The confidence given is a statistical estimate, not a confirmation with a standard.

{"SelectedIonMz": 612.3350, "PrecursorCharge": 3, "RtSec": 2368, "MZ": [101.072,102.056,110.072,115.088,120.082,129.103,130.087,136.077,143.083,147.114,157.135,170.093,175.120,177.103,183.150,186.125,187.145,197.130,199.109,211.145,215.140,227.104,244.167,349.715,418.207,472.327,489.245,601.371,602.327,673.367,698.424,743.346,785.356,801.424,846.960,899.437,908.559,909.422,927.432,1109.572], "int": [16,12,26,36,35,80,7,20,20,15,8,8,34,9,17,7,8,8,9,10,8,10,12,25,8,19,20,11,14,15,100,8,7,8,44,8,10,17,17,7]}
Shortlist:
- AAGGNSREPSPLPELALR	very likely, 90%
Elemental formula: C78H131N25O26
Error: +7.3 ppm
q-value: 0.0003
Observed mass: 1833.983 Da
Peak identities: y6 (698.424), y16++ (846.960), a2 (115.088), y1 (175.120), y6++ (349.715), b2 (143.083), y4 (472.327), internal PL-CO (183.150), b10-H2O (909.422), b10 (927.432), immonium E (102.056), y5 (601.371), internal EP (227.104), y8 (908.559), internal PL (211.145), internal EP-CO (199.109), b8 (743.346), a10 (899.437)

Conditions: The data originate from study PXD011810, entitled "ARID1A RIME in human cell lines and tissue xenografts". This sample is of Homo sapiens origin. Protein cleavage by trypsin. How were the ions fragmented? By HCD.